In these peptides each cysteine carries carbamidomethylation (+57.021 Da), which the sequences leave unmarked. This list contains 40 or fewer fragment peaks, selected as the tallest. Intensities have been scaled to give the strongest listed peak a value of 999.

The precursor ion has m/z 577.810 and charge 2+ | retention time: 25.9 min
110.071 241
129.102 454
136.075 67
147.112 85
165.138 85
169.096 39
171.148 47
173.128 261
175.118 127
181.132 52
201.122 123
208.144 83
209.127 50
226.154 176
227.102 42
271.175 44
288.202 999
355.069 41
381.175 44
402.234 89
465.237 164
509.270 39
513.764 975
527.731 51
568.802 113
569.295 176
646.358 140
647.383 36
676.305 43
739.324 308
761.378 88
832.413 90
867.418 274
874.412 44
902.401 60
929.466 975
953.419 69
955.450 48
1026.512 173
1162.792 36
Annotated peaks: y1 +R = 175.118, y2 +L = 288.202, y7 = 761.378, y8 +A = 832.413, y9 +P = 929.466, y9++ = 465.237, y10 +P = 1026.512, y10++ = 513.764, b2 +KP = 226.154, b5 +PAD = 509.270, b9 = 867.418, y2-NH3 = 271.175, b2-H2O = 208.144, b2-NH3 = 209.127, p-H2O++ = 568.802, p-NH3++ = 569.295, int. PA = 169.096, int. PPAD = 381.175
Proposed peptide: KPPADSGVDLR
Certainty: confident, 99%
PTMs: none; Elemental formula: C49H83N15O17; Explained intensity: 66%; Backbone bonds with an ion: 7 of 10; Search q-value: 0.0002; Source protein: Monocarboxylate transporter 4 (SLC16A3, O15427); Taxon: Homo sapiens; Measured neutral mass: 1153.605 Da

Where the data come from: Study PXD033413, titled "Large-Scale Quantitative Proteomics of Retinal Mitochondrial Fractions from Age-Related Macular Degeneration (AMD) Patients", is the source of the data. The biological material was derived from Homo sapiens. Sample details: material: retinal pigment epithelium, organelle-enriched fraction; clinical group: early AMD (Minnesota Grading System stage 2). The digesting enzyme was trypsin. What were the spectra measured on? Orbitrap Fusion Lumos.